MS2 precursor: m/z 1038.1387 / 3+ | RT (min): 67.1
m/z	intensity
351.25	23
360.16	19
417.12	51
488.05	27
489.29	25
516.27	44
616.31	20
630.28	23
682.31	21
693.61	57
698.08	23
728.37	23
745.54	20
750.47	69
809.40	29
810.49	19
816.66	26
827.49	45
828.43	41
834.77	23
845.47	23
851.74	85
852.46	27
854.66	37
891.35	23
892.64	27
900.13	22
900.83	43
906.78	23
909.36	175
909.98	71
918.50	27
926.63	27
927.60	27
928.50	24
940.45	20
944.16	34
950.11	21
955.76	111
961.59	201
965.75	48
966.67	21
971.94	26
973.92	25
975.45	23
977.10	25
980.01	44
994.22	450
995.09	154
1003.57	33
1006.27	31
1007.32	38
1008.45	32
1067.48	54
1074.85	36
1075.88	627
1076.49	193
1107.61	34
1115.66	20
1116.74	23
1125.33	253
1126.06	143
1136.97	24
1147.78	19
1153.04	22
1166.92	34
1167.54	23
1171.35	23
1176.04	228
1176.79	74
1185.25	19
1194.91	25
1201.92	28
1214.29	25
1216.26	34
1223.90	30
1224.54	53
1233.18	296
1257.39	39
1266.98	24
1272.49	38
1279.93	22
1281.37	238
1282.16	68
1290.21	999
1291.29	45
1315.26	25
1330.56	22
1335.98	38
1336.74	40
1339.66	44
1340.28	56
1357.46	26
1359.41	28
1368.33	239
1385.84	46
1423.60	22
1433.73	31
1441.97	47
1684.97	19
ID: ETFGVNNTVYGIDAMN[Deamidated]PSSRDDFTEFGK
Posterior probability: 0.75
Alternative assignments: anything else (0.25)
Observed mass: 3111.394 Da
Assignments:
y(3)+	351.25
y(6)+	728.37
y(15)++	851.74
y(16)++	909.36
y(18)++	994.22
y(19)++	1075.88
y(21)++	1176.04
y(22)++	1233.18
y(23)++	1290.21
y(24)++	1339.66
y(25)++	1368.33
y(26)+++	961.59
b(5)-H2O+	516.27
b(6)-H2O+	630.28
b(10)+ or y(20)++	1125.33
y(23)-H2O++ or y(23)-NH3++	1281.37

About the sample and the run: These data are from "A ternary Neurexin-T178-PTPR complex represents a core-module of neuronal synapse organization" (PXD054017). Species in the dataset: Mus musculus and Rattus norvegicus. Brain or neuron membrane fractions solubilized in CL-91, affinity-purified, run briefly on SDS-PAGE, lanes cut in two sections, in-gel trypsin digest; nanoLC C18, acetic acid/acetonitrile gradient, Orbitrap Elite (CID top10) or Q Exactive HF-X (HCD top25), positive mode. The sample: material: brain membrane fraction; treatment: affinity purification with anti-GBRG2; method: Orbitrap Elite, CID top10. The peptides come from proteins digested with trypsin. Low-resolution MS/MS; allow 0.5 m/z on fragment masses.